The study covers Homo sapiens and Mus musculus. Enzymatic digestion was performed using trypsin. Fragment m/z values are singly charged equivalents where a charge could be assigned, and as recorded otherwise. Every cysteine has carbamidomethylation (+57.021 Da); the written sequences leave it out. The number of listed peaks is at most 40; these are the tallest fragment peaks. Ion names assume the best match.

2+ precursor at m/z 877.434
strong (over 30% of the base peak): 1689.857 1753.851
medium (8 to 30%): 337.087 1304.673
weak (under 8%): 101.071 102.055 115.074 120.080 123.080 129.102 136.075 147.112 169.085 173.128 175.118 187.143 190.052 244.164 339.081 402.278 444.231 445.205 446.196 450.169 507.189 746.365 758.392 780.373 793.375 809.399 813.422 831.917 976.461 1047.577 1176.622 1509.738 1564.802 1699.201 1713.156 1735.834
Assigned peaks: 102.055 [imm(E)]; 120.080 [imm(F)]; 175.118 [y(1)+]; 190.052 [b(1)+]; 337.087 [b(2)+]; 402.278 [y(3)+]; 450.169 [b(3)+]; 507.189 [b(4)+]; 1047.577 [y(10)+]; 1176.622 [y(11)+]; 1304.673 [y(13)+]; 1564.802 [y(15)+]; 1753.851 [precursor+]
Proposed sequence: (+42.01)-M(+15.99)M(+15.99)LGAEGGEGFVVKVR (confidence 99%)
Mods: acetylation on the N-terminus, oxidation on M1 and oxidation on M2
Chemical formula: C75H124N20O24S2
Theoretical neutral mass: 1752.8539 Da
Explained intensity: 56%
Backbone bonds with an ion: 8 of 15
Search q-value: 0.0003
Protein: Heterogeneous nuclear ribonucleoprotein H (Hnrnph1, O35737)
Species: Mus musculus
Observed mass: 1752.853 Da